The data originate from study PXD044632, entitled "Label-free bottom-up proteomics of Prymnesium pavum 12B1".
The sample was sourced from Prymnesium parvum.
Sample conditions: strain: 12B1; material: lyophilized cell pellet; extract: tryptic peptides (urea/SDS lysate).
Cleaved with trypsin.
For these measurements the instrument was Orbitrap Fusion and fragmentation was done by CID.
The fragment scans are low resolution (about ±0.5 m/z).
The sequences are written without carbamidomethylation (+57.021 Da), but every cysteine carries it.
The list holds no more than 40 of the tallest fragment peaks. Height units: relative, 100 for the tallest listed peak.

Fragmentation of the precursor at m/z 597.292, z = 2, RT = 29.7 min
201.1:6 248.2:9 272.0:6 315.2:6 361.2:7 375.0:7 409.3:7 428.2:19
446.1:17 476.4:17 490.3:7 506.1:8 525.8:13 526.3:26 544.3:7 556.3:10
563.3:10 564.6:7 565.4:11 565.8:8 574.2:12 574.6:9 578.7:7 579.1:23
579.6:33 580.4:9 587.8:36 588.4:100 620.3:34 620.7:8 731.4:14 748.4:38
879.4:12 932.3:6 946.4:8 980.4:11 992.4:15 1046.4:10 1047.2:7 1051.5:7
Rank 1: AAATMQGSDITK
Match probability: 99%
Competing matches: none in contention
Molecular formula: C48H84N14O19S
Monoisotopic mass: 1192.5758 Da
Protein match: J domain-containing protein (AB1Y20_007759, A0AB34ITP5)
Stretches of unproven order: T11-K12
Peak labels:
248.2  y2
361.2  y3
476.4  y4
563.3  y5
620.3  y6
748.4  y7
375.0  y7^2
879.4  y8
980.4  y9
1051.5  y10
526.3  y10^2
315.2  b4
446.1  b5
574.2  b6
946.4  b10
731.4  y7-NH3
428.2  b5-H2O
556.3  b6-H2O
588.4  parent-H2O^2